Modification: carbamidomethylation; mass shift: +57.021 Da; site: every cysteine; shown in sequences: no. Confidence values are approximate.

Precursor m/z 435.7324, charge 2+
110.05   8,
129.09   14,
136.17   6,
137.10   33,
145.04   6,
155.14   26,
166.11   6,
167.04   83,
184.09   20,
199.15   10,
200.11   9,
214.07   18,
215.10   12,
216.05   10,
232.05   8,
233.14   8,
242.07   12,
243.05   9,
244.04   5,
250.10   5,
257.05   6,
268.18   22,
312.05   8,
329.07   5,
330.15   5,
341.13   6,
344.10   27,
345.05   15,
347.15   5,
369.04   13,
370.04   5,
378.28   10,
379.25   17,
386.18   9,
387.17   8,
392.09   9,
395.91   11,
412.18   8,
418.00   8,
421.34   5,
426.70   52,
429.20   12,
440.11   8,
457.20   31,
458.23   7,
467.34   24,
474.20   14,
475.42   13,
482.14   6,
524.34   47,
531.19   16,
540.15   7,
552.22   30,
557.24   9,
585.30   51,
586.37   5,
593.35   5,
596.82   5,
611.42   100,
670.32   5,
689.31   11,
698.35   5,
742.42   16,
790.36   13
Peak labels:
y1: 155.14
y2: 268.18
y4: 467.34
y5: 524.34
y6: 611.42
y7: 742.42
b3: 347.15
y1-H2O: 137.10
y3-H2O: 378.28
y3-NH3: 379.25
y6-H2O: 593.35
b2-H2O: 242.07
b3-H2O: 329.07
b3-NH3: 330.15
b4-H2O: 386.18
b5-H2O: 457.20
b6-H2O: 585.30
b7-H2O: 698.35
a2: 232.05
prec-H2O++: 426.70
First choice: QMSGAQIK(+8) (almost certain, 99%)
Modified residues: a heavy SILAC label on K8; Chemical formula: C29[13C]6H63N9[15N]2O12S; Mass error: -2.1 ppm

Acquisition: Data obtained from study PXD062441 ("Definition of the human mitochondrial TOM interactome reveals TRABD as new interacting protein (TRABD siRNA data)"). Sample from Homo sapiens. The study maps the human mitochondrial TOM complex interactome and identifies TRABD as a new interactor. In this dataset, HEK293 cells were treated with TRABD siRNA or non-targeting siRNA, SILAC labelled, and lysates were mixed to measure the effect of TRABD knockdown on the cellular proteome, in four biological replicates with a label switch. Sample conditions: strain: HEK293 Flp-In T-REx; material: whole cell lysate; medium: SILAC DMEM high glucose with 10% dialyzed FBS; time: 72 h after siRNA transfection; silac mix: TRABD siRNA versus non-targeting siRNA. Enzyme used for proteolysis: trypsin. Spectra from Orbitrap Ascend, fragmentation method HCD. Fragments were measured at unit resolution, so match them within 0.5 m/z.